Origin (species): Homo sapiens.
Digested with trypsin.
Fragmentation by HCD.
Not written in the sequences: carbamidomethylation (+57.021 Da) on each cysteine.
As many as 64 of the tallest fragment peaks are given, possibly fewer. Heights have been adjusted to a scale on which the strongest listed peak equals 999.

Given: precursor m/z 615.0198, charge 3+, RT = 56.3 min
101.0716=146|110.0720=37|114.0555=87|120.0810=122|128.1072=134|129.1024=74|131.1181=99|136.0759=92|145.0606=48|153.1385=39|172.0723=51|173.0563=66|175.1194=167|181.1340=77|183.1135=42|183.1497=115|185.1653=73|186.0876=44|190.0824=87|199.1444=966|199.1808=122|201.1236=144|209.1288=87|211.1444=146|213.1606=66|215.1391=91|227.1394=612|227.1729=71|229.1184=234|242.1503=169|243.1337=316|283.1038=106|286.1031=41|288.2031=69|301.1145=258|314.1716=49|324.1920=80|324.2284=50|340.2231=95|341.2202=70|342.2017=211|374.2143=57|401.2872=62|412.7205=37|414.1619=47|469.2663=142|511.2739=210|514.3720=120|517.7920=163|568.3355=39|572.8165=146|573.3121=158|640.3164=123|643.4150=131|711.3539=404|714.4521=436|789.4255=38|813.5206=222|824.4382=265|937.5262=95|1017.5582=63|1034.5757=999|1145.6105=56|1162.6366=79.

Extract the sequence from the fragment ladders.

The precursor sits at m/z 615.0198 with charge 3+, so the neutral mass is 1842.038 Da.

Take water plus a proton (19.018) as the start and read the y series from the C-terminus:
y1 175.1194: +156.1016 = R
y3 374.2143: +199.0949 = a gap, perhaps A + Q
y4 511.2739: +137.0596 = H
y5 640.3164: +129.0425 = E
y6 711.3539: +71.0375 = A
y7 824.4382: +113.0843 = L/I
y8 937.5262: +113.0880 = L/I
y9 1034.5757: +97.0495 = P
y10 1162.6366: +128.0609 = Q
Spacing between the final y ion and MH+: 680.41 = an unassigned stretch

Take a proton (1.007) as the start and read the b series from the N-terminus:
b1 114.0555: +113.0482 = A with the terminal +42.01
b2 227.1394: +113.0839 = L/I
b3 340.2231: +113.0837 = L/I
b4 469.2663: +129.0432 = E
b5 568.3355: +99.0692 = V

Given the precursor mass, the b ion at 568.3355 and the y ion at 1162.6366 break bonds that are 113.08 apart: L/I

Putting the steps together: [Acetyl]-ALLEVLQPLLAEH{199.0949}R. This is not a full sequence. I and L are not distinguished.

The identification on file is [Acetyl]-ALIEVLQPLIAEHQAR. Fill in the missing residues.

QA weighs 199.096, for the gap of 199.0949.
Peptide mass: 1842.036 Da (calculated).

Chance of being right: 99%
Peak annotations: 175.1194 is y1, 374.2143 is y3, 511.2739 is y4, 640.3164 is y5, 711.3539 is y6, 824.4382 is y7, 412.7205 is y7^2, 937.5262 is y8, 1034.5757 is y9, 517.7920 is y9^2, 1162.6366 is y10, 114.0555 is b1, 227.1394 is b2, 340.2231 is b3, 469.2663 is b4, 568.3355 is b5, 1017.5582 is y9-NH3, 1145.6105 is y10-NH3, 572.8165 is y10-H2O^2, 573.3121 is y10-NH3^2, 209.1288 is b2-H2O, 199.1444 is a2, 183.1497 is internal PL-CO, 185.1653 is internal VL-CO, 201.1236 is internal EV-CO, 211.1444 is internal PL, 213.1606 is internal VL, 215.1391 is internal IE-CO, 229.1184 is internal EV, 242.1503 is internal LQ, 243.1337 is internal IE, 314.1716 is internal IAE, 324.1920 is internal IEV-H2O, 324.2284 is internal PLI, 341.2202 is internal VLQ, 342.2017 is internal IEV, 101.0716 is immonium Q, 110.0720 is immonium H